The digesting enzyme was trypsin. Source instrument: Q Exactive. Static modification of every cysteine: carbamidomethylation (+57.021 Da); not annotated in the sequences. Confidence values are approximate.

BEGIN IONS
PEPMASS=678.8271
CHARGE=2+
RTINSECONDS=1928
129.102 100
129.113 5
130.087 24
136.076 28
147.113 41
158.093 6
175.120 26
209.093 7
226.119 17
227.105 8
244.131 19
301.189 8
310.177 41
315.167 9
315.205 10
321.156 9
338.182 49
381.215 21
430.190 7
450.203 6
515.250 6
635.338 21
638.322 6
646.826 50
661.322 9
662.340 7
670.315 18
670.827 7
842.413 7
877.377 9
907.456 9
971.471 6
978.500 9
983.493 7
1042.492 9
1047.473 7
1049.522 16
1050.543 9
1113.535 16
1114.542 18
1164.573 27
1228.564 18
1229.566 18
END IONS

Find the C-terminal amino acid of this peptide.
Lysine (K)

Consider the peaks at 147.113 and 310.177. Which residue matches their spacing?
Between the peaks lies a gap of 163.064, matching tyrosine (Y), for which the residue mass is 163.063.

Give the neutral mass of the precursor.
Neutral mass = 2 × (m/z − 1.00728) = 1355.640 Da.

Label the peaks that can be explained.
147.113 (y1); 310.177 (y2); 381.215 (y3); 842.413 (y7); 971.471 (y8); 1042.492 (y9); 1113.535 (y10); 1228.564 (y11); 244.131 (b2); 315.167 (b3); 515.250 (b5); 877.377 (b8); 1047.473 (b10); 129.102 (y1-H2O); 130.087 (y1-NH3); 907.456 (y8-CH4SO); 978.500 (y9-CH4SO); 226.119 (b2-H2O); 227.105 (b2-NH3); 430.190 (b8-H2O(2+)); 670.315 (precursor-NH3(2+)); 136.076 (imm Y); 1114.542 (y10 M+1); 1229.566 (y11 M+1)

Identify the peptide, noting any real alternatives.
KDAAENTM[Oxidation]VAYK
Conf.: very high

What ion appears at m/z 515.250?
The peak at m/z 515.250 comes from b5, that is, the first 5 residues (KDAAE), charge 1+.

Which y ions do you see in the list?
y1, y2, y3, y7, y8, y9, y10 and y11.